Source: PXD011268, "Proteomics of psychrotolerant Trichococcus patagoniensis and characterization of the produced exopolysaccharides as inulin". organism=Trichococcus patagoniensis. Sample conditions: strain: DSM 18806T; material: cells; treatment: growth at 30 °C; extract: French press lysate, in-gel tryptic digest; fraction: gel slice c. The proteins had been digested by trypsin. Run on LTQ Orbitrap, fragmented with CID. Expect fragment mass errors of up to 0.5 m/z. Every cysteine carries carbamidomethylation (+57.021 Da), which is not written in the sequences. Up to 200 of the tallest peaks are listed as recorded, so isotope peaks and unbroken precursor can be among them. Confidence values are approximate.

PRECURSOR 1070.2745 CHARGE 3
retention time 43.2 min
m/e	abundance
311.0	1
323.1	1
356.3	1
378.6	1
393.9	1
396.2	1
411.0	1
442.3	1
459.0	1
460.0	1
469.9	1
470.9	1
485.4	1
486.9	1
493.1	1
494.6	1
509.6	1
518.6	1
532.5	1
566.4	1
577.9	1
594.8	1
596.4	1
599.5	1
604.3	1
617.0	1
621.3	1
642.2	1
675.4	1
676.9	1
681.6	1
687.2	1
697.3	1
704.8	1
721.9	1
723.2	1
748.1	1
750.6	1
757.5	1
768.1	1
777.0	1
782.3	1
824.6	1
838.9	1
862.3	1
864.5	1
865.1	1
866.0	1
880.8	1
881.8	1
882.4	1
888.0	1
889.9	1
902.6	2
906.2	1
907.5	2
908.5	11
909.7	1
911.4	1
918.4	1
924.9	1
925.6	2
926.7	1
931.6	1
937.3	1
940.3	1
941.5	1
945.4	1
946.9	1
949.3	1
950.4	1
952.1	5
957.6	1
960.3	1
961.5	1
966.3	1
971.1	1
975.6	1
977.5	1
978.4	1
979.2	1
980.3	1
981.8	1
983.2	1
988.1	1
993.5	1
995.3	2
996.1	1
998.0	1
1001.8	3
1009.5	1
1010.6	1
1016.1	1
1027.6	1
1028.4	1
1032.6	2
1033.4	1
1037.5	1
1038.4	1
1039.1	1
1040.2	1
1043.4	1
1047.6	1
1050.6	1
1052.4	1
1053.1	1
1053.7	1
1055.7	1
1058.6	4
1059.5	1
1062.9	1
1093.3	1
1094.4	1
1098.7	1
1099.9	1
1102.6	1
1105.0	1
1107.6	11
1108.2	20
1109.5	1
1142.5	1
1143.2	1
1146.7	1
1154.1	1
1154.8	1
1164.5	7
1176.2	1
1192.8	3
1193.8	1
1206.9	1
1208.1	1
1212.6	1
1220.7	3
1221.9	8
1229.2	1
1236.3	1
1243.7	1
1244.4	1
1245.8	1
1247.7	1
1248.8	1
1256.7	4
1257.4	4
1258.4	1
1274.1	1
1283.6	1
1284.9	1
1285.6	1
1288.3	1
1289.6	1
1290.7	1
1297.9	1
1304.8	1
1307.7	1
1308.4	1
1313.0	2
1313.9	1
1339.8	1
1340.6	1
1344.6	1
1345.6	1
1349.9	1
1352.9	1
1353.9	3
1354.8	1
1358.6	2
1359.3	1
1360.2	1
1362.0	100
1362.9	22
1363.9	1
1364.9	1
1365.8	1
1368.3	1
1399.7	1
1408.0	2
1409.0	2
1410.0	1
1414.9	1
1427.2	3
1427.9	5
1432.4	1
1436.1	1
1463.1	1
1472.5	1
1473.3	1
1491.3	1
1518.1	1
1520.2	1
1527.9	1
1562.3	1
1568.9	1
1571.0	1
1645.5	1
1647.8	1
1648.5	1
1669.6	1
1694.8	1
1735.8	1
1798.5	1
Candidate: IGNAMPLANIPVGTVIHNIETKPGKGGQLIR - 90%
Elemental formula: C142H242N42O40S | Calculated mass: 3207.7914 Da | Organism: Trichococcus patagoniensis | Measured neutral mass: 3207.802 Da
Labelled peaks:
* 1107.6 = y21^2
* 1164.5 = y22^2 +I
* 1256.7 = y24^2 +AN
* 1362.0 = y26^2 +PL
* 1427.2 = y27^2 +M
* 952.1 = y27^3
* 995.3 = b10
* 1220.7 = a13
* 908.5 = y26^3 or y9-NH3